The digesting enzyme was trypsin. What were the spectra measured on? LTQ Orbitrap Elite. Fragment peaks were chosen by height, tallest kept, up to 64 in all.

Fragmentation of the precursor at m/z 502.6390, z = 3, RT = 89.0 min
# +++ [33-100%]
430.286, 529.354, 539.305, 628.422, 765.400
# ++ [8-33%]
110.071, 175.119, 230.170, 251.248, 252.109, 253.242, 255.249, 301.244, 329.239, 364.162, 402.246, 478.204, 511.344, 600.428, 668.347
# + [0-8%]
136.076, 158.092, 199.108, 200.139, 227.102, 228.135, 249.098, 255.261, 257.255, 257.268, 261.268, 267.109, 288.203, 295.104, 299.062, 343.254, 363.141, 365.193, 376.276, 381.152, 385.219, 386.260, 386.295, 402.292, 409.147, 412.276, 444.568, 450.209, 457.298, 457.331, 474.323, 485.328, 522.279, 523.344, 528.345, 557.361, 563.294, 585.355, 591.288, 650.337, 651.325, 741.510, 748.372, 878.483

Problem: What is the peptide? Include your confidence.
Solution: {"[TMT6plex]-VTVVIPEHNLR": "99%"}

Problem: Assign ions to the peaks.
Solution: y1 175.119 | y2 288.203 | y3 402.246 | y4 539.305 | y5 668.347 | y6 765.400 | y7 878.483 | b1 329.239 | b2 430.286 | b3 529.354 | b4 628.422 | b5 741.510 | y1-NH3 158.092 | y3-NH3 385.219 | y4-NH3 522.279 | y5-H2O 650.337 | y5-NH3 651.325 | y6-NH3 748.372 | b2-H2O 412.276 | b3-H2O 511.344 | a1 301.244 | a2 402.292 | a4 600.428 | int PE-CO 199.108 | int NL-CO 200.139 | int PE 227.102 | int NL 228.135 | int EH-H2O 249.098 | int HN 252.109 | int EH 267.109 | int EHN-H2O 363.141 | int PEH 364.162 | int HNL 365.193 | int EHN 381.152 | int PEHN 478.204 | int PEHNL 591.288 | imm(H) 110.071 | intact tag 230.170